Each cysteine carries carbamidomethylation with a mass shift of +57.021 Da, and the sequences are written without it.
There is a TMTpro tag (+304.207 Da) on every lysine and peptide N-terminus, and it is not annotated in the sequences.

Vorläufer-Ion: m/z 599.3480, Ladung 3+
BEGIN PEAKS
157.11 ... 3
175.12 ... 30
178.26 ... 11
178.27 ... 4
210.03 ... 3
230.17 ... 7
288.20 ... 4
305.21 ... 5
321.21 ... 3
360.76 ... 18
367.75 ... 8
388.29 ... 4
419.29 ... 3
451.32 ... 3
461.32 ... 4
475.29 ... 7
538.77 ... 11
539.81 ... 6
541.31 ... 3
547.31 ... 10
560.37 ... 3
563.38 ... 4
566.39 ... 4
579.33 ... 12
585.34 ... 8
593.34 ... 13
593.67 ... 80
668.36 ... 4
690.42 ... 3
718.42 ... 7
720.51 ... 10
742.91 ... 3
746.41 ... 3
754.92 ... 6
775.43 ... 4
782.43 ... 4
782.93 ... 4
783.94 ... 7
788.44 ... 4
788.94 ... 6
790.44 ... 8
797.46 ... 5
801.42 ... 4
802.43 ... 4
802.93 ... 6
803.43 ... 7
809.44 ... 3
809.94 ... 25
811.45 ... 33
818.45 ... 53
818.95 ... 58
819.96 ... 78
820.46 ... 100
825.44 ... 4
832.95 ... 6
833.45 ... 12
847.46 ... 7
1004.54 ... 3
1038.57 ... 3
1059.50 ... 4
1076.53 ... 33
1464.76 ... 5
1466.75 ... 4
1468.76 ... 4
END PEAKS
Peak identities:
mz,ion
175.12,y1 +R
288.20,y2 +L
720.51,y3 +K
360.76,y3^2
475.29,y5^2 +ND
539.81,y6^2 +E
668.36,y8^2 +QE
461.32,b1 +R
718.42,b3 +QE
847.46,b4 +E
1076.53,b6 +ND
538.77,b6^2
754.92,b7^2 +K
157.11,y1-H2O
1059.50,b6-NH3
746.41,b7-NH3^2
690.42,a3
593.34,precursor-H2O^3
593.67,precursor-NH3^3
305.21,cleaved tag
Best hit: RQEENDKLR, probability 99%
Chemical formula: C63[13C]14H132N20[15N]4O24
Precursor mass error: +1.4 ppm
Matched intensity: 32%
Backbone bonds with an ion: 6 of 8
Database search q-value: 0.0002
Source protein: Spectrin alpha chain, non-erythrocytic 1 (Sptan1, P16546)
Species: Mus musculus
Order not fixed by the main ion series: Q2-E3, N5-D6

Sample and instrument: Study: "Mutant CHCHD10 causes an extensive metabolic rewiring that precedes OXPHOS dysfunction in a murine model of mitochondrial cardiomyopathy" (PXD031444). Species: Mus musculus. Sample details: material: heart. Peptides were produced with trypsin as the protease. The fragmentation method was HCD, and the measurements were made on Orbitrap Fusion Lumos.